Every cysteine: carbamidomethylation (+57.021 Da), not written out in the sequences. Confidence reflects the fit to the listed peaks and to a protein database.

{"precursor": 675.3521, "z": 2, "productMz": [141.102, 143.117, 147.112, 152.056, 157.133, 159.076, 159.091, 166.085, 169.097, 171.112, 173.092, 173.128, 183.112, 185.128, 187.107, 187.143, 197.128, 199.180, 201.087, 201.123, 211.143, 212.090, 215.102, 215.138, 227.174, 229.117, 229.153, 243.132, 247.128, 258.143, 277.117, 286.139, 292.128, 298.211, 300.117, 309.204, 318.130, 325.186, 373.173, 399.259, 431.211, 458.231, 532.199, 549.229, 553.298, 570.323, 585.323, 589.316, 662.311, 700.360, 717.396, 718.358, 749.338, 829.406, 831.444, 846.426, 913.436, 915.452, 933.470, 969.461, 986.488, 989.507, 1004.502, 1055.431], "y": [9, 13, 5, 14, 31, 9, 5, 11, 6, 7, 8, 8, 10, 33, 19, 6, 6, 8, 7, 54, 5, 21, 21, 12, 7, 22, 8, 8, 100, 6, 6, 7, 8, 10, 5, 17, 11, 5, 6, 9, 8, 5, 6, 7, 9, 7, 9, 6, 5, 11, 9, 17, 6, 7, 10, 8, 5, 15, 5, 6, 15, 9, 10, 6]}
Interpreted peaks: y2 +DL (247.128), b2 +AL (185.128), b3 +L (298.211), b4 +T (399.259), b6 +GN (570.323), b7 +F (717.396), b8 +E (846.426), b9 +S (933.470), b10 +A (1004.502), y2-H2O (229.117), b6-NH3 (553.298), b7-NH3 (700.360), b8-NH3 (829.406), b9-H2O (915.452), b10-H2O (986.488), a2 (157.133), internal SAV (258.143), internal AVD (286.139), internal SAVD (373.173)
Proposed sequence: ALLTGNFESAVDL [99%]
Mods: none
Elemental formula: C60H96N14O21
Calculated monoisotopic mass: 1348.6874 Da
Precursor mass error: +1.6 ppm
Backbone bonds with an ion: 9 of 12
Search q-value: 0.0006
Taxon: Mus musculus
Measured neutral mass: 1348.690 Da

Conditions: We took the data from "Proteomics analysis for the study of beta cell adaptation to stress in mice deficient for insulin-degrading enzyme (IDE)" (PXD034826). Material from Mus musculus was analysed. Sample details: strain: NOD; material: pancreatic islets. Cleavage enzyme: trypsin. Analysis was carried out on timsTOF. Processing: isotope clusters collapsed and converted to charge 1; other peaks left as measured.